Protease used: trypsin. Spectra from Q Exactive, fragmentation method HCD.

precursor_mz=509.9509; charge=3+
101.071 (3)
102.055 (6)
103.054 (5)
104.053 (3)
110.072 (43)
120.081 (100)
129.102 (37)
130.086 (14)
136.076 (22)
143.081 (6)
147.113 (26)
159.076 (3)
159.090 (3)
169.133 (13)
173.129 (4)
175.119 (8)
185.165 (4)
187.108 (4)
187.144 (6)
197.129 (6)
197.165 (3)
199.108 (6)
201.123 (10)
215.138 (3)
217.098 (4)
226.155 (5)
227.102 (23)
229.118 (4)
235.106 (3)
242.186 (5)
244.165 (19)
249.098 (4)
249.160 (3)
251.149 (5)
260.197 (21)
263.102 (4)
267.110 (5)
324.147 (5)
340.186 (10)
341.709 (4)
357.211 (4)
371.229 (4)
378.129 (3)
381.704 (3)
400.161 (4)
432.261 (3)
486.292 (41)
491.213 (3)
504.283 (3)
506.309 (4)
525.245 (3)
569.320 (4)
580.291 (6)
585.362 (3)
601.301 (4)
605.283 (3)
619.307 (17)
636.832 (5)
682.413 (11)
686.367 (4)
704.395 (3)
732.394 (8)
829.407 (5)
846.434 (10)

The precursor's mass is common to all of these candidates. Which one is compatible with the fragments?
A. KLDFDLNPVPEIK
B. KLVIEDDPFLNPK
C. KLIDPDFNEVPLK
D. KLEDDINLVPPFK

KLDFDLNPVPEIK, choice A. Tally of matched b and y ions: 12 for A, 3 for B, 4 for C and 4 for D.

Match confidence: near certain, 99%
Annotated peaks: 147.113 y1 | 260.197 y2 | 486.292 y4 | 585.362 y5 | 682.413 y6 | 341.709 y6++ | 242.186 b2 | 357.211 b3 | 504.283 b4 | 619.307 b5 | 732.394 b6 | 846.434 b7 | 129.102 y1-H2O | 130.086 y1-NH3 | 371.229 y3-H2O | 340.186 b3-NH3 | 601.301 b5-H2O | 829.407 b7-NH3 | 704.395 a6 | 169.133 int. PV-CO | 197.129 int. PV | 199.108 int. PE-CO | 201.123 int. LD-CO | 227.102 int. PE | 229.118 int. LD | 235.106 int. DF-CO | 263.102 int. DF | 378.129 int. DFD | 491.213 int. LDFD | 102.055 immonium E | 120.081 immonium F